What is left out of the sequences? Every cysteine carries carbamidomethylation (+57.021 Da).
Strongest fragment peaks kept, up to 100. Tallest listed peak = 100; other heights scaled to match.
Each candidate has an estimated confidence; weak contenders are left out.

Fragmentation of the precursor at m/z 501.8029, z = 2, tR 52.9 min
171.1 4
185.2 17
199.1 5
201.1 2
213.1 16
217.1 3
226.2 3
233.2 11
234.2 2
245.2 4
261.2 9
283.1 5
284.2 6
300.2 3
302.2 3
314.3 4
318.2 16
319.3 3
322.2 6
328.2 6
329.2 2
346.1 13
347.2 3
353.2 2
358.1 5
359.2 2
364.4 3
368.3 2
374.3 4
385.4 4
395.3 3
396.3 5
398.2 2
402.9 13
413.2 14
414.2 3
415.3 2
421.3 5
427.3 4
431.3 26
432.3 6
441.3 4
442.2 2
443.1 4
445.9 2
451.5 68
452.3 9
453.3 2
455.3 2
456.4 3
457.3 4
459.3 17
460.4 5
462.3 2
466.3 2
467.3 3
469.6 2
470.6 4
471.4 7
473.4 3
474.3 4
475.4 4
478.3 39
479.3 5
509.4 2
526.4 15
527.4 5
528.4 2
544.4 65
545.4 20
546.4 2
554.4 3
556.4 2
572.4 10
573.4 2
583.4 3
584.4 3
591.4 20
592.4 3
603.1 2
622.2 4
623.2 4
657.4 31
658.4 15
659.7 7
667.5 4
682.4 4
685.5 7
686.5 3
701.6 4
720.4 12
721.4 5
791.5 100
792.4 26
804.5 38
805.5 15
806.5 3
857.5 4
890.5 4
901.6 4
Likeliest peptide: TPFIILGNK
Confidence: near certain
Modified residues: none
Mass error: +0.3 ppm
Neutral mass: 1001.591 Da
Identified fragments: 171.1 is a2, 199.1 is b2, 261.2 is y2, 300.2 is y3-H2O, 318.2 is y3 or a3, 328.2 is b3-H2O, 346.1 is b3, 402.9 is y7(2+), 431.3 is y4, 432.3 is y4 13C, 441.3 is b4-H2O, 451.5 is y8(2+), 459.3 is b4, 460.4 is b4 13C, 526.4 is y5-H2O, 544.4 is y5, 545.4 is y5 13C, 554.4 is b5-H2O, 572.4 is b5, 573.4 is b5 13C, 657.4 is y6, 658.4 is y6 13C, 667.5 is b6-H2O, 685.5 is b6, 686.5 is b6 13C, 804.5 is y7, 805.5 is y7 13C, 901.6 is y8

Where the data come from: The sample analysed here came from Trypanosoma cruzi Dm28c. The sample: strain: Dm28c; genotype: wild type. Protease used: trypsin. Source instrument: LTQ Orbitrap XL ETD. Fragment m/z values are accurate only to about 0.5.